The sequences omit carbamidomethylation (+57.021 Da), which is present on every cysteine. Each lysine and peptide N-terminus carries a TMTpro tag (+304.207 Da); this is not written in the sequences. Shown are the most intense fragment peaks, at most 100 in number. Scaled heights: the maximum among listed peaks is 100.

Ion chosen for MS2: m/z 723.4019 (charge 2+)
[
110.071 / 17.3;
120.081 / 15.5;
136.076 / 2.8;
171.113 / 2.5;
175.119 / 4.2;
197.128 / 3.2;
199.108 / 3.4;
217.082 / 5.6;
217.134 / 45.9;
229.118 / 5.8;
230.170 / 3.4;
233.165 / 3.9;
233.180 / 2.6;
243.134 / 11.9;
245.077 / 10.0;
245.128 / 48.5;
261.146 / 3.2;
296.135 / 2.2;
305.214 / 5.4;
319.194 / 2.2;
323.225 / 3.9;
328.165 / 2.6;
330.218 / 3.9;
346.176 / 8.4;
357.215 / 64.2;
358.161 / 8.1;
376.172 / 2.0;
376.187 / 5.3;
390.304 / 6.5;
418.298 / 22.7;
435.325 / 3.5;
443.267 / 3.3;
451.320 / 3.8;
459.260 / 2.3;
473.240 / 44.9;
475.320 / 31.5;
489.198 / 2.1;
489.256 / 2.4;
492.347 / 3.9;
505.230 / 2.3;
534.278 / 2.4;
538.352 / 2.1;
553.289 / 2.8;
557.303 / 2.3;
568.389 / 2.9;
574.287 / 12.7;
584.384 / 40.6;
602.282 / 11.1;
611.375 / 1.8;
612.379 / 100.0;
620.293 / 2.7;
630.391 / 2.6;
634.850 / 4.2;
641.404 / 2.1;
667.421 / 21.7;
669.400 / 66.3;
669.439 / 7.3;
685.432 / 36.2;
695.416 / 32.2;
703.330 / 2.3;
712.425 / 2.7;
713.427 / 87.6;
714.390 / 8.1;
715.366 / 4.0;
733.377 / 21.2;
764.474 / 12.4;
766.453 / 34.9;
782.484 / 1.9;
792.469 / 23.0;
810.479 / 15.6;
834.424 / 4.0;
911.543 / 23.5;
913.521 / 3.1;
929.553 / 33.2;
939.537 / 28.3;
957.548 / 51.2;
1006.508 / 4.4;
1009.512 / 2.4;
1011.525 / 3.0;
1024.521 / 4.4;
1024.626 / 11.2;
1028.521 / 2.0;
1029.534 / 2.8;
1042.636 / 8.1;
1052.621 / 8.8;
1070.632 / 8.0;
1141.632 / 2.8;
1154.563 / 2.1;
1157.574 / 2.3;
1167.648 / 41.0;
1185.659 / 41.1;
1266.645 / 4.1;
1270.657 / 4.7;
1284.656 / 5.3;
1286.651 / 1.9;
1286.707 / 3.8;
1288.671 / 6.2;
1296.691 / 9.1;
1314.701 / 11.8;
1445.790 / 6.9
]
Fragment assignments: 261.146 y2 +EL | 376.172 y3 +D | 489.256 y4 +L | 733.377 y6 +PF | 834.424 y7 +T | 418.298 b1 +L | 475.320 b2 +G | 612.379 b3 +H | 713.427 b4 +T | 810.479 b5 +P | 957.548 b6 +F | 1070.632 b7 +L | 1185.659 b8 +D | 1314.701 b9 +E | 243.134 y2-H2O | 358.161 y3-H2O | 715.366 y6-H2O | 695.416 b4-H2O | 792.469 b5-H2O | 939.537 b6-H2O | 1052.621 b7-H2O | 1167.648 b8-H2O | 1296.691 b9-H2O | 390.304 a1 | 584.384 a3 | 685.432 a4 | 782.484 a5 | 929.553 a6 | 1042.636 a7 | 1286.707 a9 | 714.390 parent-H2O++ | 1445.790 parent | 171.113 TP-CO internal | 199.108 TP internal | 217.082 DE-CO internal | 217.134 PF-CO internal | 229.118 LD internal | 245.077 DE internal | 245.128 PF internal | 296.135 GHT internal | 328.165 TPF-H2O internal | 346.176 TPF internal | 376.187 FLD internal | 459.260 TPFL internal | 473.240 PFLD internal | 505.230 FLDE internal | 602.282 PFLDE internal | 110.071 H immonium | 120.081 F immonium | 305.214 whole tag
Proposed sequence: LGHTPFLDEL (confidence 0.99)
Mods: only the fixed ones
Chemical formula: C61[13C]7H105N13[15N]2O19
Theoretical neutral mass: 1444.7887 Da
Precursor mass error: +0.4 ppm
Matched intensity: 71%
Bond coverage: 9 of 9
Organism: Rattus norvegicus
Peptide ends: one end was not made by the enzyme
Residues the ladder does not order: none

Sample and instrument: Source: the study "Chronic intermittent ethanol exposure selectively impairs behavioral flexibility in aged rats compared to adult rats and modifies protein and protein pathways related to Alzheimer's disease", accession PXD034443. Species: Rattus norvegicus. Conditions of this sample: material: hippocampus; time: aged (70 weeks old at start); tmt mix: ethanol gavage and water gavage rats; fraction: 1. The digestion used trypsin. The mass spectrometer used for acquisition was Q Exactive HF.